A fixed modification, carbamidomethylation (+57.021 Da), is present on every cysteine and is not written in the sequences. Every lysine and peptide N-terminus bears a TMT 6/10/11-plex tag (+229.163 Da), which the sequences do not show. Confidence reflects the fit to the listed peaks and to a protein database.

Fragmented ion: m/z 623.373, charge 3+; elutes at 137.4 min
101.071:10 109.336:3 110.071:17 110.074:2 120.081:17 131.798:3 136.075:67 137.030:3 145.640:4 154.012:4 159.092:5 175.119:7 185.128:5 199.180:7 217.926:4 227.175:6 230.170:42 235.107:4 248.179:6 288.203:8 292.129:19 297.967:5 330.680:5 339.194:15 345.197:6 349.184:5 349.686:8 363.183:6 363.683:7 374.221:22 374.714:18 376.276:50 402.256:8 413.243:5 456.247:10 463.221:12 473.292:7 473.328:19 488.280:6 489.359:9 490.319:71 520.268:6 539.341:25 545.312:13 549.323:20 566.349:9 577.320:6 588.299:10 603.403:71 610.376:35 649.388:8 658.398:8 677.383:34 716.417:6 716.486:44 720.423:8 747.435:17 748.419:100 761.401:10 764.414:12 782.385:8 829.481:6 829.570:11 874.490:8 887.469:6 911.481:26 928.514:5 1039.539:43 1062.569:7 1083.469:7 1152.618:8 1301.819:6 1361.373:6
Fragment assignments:
376.276 → y1
490.319 → y2
603.403 → y3
716.486 → y4
829.570 → y5
402.256 → b2
549.323 → b3
677.383 → b4
748.419 → b5
911.481 → b6
1039.539 → b7
1152.618 → b8
473.292 → y2-NH3
649.388 → a4
720.423 → a5
199.180 → int(IL-CO)
227.175 → int(IL)
235.107 → int(AY)
292.129 → int(YQ)
101.071 → imm(Q)
120.081 → imm(F)
136.075 → imm(Y)
230.170 → intact tag
Candidate peptides:
- ATFQAYQILINK	99%
PTMs: only the fixed ones
Formula: C82[13C]8H144N18[15N]2O22
Bond coverage: 10 of 11
Species: Felis catus
Order taken from the database: A1-T2

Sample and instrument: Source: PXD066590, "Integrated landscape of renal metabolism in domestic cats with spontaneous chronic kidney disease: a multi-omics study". Sample: Felis catus. Conditions of this sample: material: kidney medulla. Digestion: trypsin. Source instrument: Orbitrap Fusion Lumos.